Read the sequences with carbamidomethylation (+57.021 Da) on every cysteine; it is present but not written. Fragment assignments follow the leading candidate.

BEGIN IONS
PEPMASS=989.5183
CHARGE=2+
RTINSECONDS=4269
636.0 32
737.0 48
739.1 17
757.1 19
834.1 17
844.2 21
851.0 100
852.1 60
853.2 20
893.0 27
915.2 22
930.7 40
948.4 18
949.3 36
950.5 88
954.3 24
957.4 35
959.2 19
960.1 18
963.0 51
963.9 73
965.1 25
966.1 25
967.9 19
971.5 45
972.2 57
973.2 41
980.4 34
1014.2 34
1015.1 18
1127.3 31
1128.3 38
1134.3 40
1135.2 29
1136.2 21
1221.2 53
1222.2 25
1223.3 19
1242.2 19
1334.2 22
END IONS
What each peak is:
m/z 636.0: y6
m/z 737.0: y7
m/z 739.1: b7-H2O
m/z 757.1: b7
m/z 834.1: y8-NH3
m/z 844.2: b8
m/z 851.0: y8
m/z 852.1: y8 iso1
m/z 980.4: p-H2O^2+
m/z 1014.2: b10
m/z 1015.1: b10 iso1
m/z 1127.3: b11
m/z 1134.3: y11
m/z 1135.2: y11 iso1
m/z 1221.2: y12
m/z 1222.2: y12 iso1
Possible identities:
1. SQSVEIISGLLNTGM(+15.99)SVAR | probable, 90%
Molecular formula: C82H144N24O30S
Monoisotopic mass: 1977.0201 Da
Error: +1.0 ppm
Explained intensity: 42%
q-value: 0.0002
Stretches of unproven order: S1-I7, G9-L10, G14-R19

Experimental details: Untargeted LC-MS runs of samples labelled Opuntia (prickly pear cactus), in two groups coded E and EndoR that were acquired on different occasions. Proteins were proteolysed with trypsin. Fragmentation was done with CID. Fragments were measured at unit resolution, so match them within 0.5 m/z.